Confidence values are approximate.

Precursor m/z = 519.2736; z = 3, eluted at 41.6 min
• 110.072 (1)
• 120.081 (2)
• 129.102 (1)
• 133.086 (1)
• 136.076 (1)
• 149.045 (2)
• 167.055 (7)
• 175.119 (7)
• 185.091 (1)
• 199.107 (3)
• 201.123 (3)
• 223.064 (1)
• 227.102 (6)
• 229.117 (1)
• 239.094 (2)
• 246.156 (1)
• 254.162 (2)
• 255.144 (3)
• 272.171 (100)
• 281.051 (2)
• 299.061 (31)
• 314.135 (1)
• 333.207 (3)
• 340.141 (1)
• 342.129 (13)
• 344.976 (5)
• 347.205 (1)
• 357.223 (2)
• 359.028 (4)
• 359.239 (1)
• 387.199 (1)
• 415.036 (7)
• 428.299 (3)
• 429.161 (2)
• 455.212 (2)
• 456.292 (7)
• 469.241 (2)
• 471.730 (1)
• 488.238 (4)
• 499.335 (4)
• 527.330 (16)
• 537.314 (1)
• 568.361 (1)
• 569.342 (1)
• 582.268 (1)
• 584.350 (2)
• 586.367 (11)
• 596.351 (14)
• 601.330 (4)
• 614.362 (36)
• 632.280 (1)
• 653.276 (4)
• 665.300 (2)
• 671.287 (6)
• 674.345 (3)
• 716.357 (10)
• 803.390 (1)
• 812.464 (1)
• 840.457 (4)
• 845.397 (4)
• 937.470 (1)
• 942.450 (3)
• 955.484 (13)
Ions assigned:
175.119: y1
272.171: y2
387.199: y3
601.330: y5
716.357: y6
845.397: y7
942.450: y8
471.730: y8++
357.223: b3
456.292: b4
527.330: b5
614.362: b6
840.457: b8
955.484: b9
254.162: y2-H2O
255.144: y2-NH3
596.351: b6-H2O
347.205: b7-H2O++
937.470: b9-H2O
469.241: b9-H2O++
428.299: a4
499.335: a5
586.367: a6
812.464: a8
185.091: int(SP)
199.107: int(PE-CO)
201.123: int(LS)
227.102: int(PE)
229.117: int(DL)
314.135: int(SPE)
342.129: int(PED)
429.161: int(SPED)
455.212: int(PEDL)
671.287: int(PEDLTD)
Peptide matches:
* RLSVASPEDLTDPR	0.99
Modifications: none
Formula: C65H110N20O24
Theoretical neutral mass: 1554.8002 Da
Mass error: -0.8 ppm
Matched intensity: 74%
Bond coverage: 10 of 13
Protein: Mucin-20 (MUC20, Q8N307)
Protein positions: 666-679
Organism: Homo sapiens
Observed mass: 1554.799 Da

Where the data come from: Sample organism: Homo sapiens. Fragmentation | HCD.